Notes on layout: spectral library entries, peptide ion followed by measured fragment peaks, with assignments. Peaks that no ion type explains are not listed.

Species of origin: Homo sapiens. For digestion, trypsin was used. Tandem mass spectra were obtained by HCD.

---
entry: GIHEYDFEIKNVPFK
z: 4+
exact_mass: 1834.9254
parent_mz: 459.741
MZ: [102.06,110.07,120.08,129.10,130.09,136.08,143.12,147.11,171.11,196.12,294.18,308.17,366.72,391.23,423.27,437.21,478.78,487.78,545.20,555.95,561.32,600.28,604.35,618.84,664.82,665.32,673.82,697.29,715.30,732.44,845.52,862.37,991.41,1086.48]
h: [0.260,0.169,0.991,0.627,0.120,1.000,0.318,0.277,0.205,0.187,0.310,0.139,0.083,0.822,0.278,0.221,0.373,0.089,0.113,0.144,0.209,0.101,0.194,0.086,0.126,0.154,0.160,0.080,0.365,0.161,0.088,0.100,0.166,0.063]
ann: ["imm E","imm H","imm F","y1-H2O","y1-NH3","imm Y","a2","y1","b2","y3^2","y2","b3","y6^2","y3","y7^2","b4","y8-H2O^2","y8^2","HEYD internal","y13^3","y9^2","b5","y5","y10^2","b11-H2O^2","b11-H2O^2 iso1","b11^2","b6-H2O","b6","y6","y7","b7","b8","b9-H2O"]
Match confidence: 0.99

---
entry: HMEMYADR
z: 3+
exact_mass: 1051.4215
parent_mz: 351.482
MZ: [104.05,110.07,136.08,158.09,175.12,241.11,269.11,273.12,290.15,361.18,380.14,398.15,524.25,529.19]
h: [0.305,0.309,1.000,0.061,0.469,0.046,0.480,0.149,0.084,0.690,0.608,0.549,0.303,0.160]
ann: ["imm M","imm H","imm Y","y1-NH3","y1","a2","b2","y2-NH3","y2","y3","b3-H2O","b3","y4","b4"]
Match confidence: 0.99

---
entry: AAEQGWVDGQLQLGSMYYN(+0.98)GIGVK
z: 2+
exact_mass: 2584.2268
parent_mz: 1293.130
MZ: [129.10,147.11,240.10,246.18,258.11,272.13,303.20,329.15,400.18,457.20,473.31,588.34,625.27,643.29,751.40,914.46,1045.51,1132.54,1189.56,1430.71,1543.77,1544.77]
h: [0.176,0.229,0.136,0.105,0.130,0.168,0.537,0.123,0.158,0.141,0.651,1.000,0.147,0.411,0.401,0.440,0.128,0.137,0.769,0.390,0.170,0.180]
ann: ["y1-H2O","y1","EQ-H2O internal","y2","EQ internal","b3","y3","AEQ internal","b4","b5","y5","y6","b6-H2O","b6","y7","y8","y9","y10","y11","y13","y14","y14 iso1"]
Match confidence: 0.99

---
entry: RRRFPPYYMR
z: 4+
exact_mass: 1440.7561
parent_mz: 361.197
MZ: [104.05,112.09,120.08,136.08,157.11,158.09,175.12,226.65,235.11,235.16,238.48,270.83,289.13,300.18,306.16,308.69,325.19,348.71,357.22,365.17,379.54,397.23,405.75,413.70,429.23,429.56,452.20,469.22,478.76,487.28,560.30,568.81,632.29,729.34]
h: [0.083,0.070,0.257,0.657,0.093,0.074,0.489,0.053,0.032,0.076,0.222,1.000,0.073,0.619,0.464,0.038,0.178,0.306,0.050,0.043,0.040,0.105,0.089,0.122,0.044,0.045,0.047,0.825,0.137,0.149,0.031,0.037,0.203,0.122]
ann: ["imm M","imm R-NH3","imm F","imm Y","b2^2","y1-NH3","y1","b3-NH3^2","y3^2","b3^2","b5^3","b6^3","y2-NH3","b4-NH3^2","y2","b4^2","b7^3","b5-NH3^2","b5^2","y5^2","b8^3","b6-NH3^2","b6^2","y6^2","y9^3","y9^3 iso1","y3-NH3","y3","b7-NH3^2","b7^2","b8-NH3^2","b8^2","y4","y5"]
Match confidence: 0.99